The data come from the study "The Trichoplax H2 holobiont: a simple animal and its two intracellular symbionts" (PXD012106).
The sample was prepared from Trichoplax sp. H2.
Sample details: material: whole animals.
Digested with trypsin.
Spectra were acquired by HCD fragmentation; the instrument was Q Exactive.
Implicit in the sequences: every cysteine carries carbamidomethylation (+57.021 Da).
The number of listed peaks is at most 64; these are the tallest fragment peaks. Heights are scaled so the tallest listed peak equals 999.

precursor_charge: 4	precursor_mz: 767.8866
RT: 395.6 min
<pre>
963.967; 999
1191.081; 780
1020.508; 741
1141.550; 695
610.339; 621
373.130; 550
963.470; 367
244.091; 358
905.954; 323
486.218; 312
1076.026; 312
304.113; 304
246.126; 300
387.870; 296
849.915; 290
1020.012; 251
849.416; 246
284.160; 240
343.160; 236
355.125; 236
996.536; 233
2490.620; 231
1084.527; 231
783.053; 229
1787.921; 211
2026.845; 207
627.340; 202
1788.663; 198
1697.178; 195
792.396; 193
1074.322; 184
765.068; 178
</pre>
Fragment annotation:
- y5, 610.339
- y8, 996.536
- y10(2+), 627.340
- y14(2+), 849.416
- y15(2+), 905.954
- y16(2+), 963.470
- y17(2+), 1020.012
- y19(2+), 1141.550
- y20(2+), 1191.081
- b18-NH3(2+), 963.967
- DQ internal, 244.091
- SDT internal, 304.113
- VDQ internal, 343.160
- y14(2+) isotope, 849.915
Possible sequences:
* AISDTSIVDQLDLDDDVKECLINHIAR - 90%
Molecular formula: C129H214N36O48S; Monoisotopic mass: 3067.5132 Da; Explained intensity: 54%; Bonds covered: 9 of 26; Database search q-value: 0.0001; Neutral mass: 3067.517 Da; Residues whose order the peaks leave open: A1-I7, D9-Q10, D14-V17, K18-E19, C20-I22, N23-R27